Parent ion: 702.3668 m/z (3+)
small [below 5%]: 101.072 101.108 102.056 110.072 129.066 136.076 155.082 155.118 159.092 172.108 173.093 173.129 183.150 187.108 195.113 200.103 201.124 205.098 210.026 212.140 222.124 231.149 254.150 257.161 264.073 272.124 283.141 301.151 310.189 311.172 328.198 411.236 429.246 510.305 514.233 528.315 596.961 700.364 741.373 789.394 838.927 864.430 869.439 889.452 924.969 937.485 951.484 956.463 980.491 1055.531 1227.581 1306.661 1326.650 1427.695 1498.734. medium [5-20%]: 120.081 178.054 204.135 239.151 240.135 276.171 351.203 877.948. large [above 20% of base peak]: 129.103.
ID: KQATVGDVNTARPGMLDFKG
How sure: fairly high, 90%
Modified residues: none; Chemical formula: C90H149N27O29S; Calculated mass: 2104.0735 Da; Share of listed intensity explained: 42%; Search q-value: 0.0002; Measured neutral mass: 2104.079 Da; Residues the ladder does not order: K1-Q2, G6-D7, N9-R12, P13-D17, K19-G20
Matched peaks: 101.072 imm(Q); 101.108 a1; 120.081 imm(F); 187.108 y2-NH3; 204.135 y2; 239.151 b2-H2O; 240.135 b2-NH3; 257.161 b2; 272.124 internal-VGD; 283.141 internal-QAT-H2O; 301.151 internal-QAT; 310.189 b3-H2O; 311.172 b3-NH3; 328.198 b3; 351.203 y3; 411.236 b4-H2O; 429.246 b4; 510.305 b5-H2O; 514.233 internal-PGMLD; 528.315 b5; 700.364 b7; 789.394 y15 2+; 838.927 y16 2+; 864.430 y8; 869.439 b17-NH3 2+; 877.948 b17 2+; 889.452 y17 2+; 924.969 y18 2+; 951.484 b18 2+; 980.491 y19-NH3 2+; 1306.661 y12

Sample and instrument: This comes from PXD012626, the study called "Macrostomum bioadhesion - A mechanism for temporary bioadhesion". Sample from Macrostomum lignano. Sample conditions: strain: DV1; material: tail tissue; extract: deglycosylated. The sample was digested using Lys-N. Spectra were acquired by HCD fragmentation; the instrument was Q Exactive.